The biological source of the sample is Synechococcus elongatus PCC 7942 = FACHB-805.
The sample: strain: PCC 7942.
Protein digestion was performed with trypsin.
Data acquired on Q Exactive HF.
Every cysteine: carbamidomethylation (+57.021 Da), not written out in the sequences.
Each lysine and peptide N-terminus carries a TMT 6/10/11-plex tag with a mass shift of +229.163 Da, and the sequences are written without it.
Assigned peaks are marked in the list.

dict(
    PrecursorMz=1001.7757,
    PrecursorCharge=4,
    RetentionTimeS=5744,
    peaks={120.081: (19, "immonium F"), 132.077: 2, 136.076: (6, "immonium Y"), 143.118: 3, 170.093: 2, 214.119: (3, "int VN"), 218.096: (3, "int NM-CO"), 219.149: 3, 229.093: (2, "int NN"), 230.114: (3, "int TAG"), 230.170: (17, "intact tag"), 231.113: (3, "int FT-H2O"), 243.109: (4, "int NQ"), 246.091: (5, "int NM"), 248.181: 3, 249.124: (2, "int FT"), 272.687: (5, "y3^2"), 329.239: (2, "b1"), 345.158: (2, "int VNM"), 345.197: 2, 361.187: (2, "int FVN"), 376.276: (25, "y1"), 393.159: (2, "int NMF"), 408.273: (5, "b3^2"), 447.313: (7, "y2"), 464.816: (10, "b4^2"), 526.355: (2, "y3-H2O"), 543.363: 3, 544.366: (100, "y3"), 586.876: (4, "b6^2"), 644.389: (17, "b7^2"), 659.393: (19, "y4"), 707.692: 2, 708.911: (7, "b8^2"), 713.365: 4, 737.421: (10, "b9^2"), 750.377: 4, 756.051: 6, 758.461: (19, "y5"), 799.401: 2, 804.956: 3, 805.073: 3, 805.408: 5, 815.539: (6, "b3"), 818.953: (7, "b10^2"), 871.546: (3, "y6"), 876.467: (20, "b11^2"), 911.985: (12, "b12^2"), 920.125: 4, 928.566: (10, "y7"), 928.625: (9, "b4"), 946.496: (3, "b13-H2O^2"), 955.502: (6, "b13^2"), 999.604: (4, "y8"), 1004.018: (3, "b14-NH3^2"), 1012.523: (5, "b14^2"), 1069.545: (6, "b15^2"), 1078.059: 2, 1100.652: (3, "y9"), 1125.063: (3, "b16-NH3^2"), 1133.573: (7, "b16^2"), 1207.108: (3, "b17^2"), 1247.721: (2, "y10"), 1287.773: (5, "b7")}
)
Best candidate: VKELPFDEGYDASNNQFVNMFTAGIVDPAK, 99%
Mods: only the fixed ones; Formula: C173[13C]12H282N39[15N]3O54S; Precursor mass error: +2.3 ppm; Bonds covered: 25 of 29; From protein: Chaperonin GroEL (groEL, P22879); Residues: 469-498; Organism: Synechococcus elongatus; Neutral mass: 4003.074 Da; Stretches of unproven order: K2-E3, P5-F6, V18-M20